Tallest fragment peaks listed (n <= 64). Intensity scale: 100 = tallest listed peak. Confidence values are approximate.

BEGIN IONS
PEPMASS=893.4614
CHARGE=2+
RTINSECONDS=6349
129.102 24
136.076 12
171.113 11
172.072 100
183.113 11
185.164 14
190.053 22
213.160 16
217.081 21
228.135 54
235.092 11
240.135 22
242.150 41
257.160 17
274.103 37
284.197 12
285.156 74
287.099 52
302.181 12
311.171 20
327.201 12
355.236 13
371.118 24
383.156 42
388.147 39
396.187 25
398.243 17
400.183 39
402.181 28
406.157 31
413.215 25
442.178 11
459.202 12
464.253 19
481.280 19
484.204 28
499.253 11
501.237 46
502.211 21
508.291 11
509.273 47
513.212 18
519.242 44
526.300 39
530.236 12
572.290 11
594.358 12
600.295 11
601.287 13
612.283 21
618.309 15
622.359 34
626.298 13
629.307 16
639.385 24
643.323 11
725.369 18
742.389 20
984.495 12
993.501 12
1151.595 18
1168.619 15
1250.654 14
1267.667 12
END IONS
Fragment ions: 171.113 = int AV, 172.072 = b2+, 185.164 = int VL-CO, 213.160 = int VL, 217.081 = y2-H2O+, 228.135 = int NL, 235.092 = y2+, 242.150 = int LQ, 257.160 = a3+, 274.103 = y3-H2O+, 284.197 = int LAV, 285.156 = b3+, 287.099 = int NGD, 327.201 = int VLN, 355.236 = int LQL, 388.147 = y4-H2O+, 396.187 = b4-NH3+, 398.243 = int AVLN, 400.183 = int LNGD, 402.181 = int NCLA, 406.157 = y4+, 413.215 = b4+, 459.202 = int LQNC, 502.211 = y5-NH3+, 508.291 = b5-H2O+, 509.273 = b5-NH3+, 519.242 = y5+, 526.300 = b5+, 600.295 = y6-H2O+, 601.287 = y6-NH3+, 618.309 = y6+, 622.359 = b6-NH3+, 639.385 = b6+, 984.495 = b9+, 1151.595 = b11-NH3+, 1168.619 = b11+, 1250.654 = b12-NH3+
Proposed peptides:
* GNLQLLQNCLAVLNGDT (0.99)
Mods: none | Share of listed intensity explained: 67% | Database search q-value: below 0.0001 | Protein: Sorting nexin-6 (SNX6, Q9UNH7) | Organism: Homo sapiens | Observed mass: 1784.908 Da | Order taken from the database: G1-N2, Q7-C9, L10-A11, N14-G15, D16-T17

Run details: Material from Homo sapiens was analysed. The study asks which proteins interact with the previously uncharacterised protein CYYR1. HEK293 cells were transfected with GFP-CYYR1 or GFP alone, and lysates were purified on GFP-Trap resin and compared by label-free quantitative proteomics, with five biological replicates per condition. Conditions of this sample: strain: HEK293; material: cell lysate; extract: GFP-Trap affinity pull-down. The sample was digested using trypsin. Which instrument and fragmentation? Q Exactive HF-X and HCD.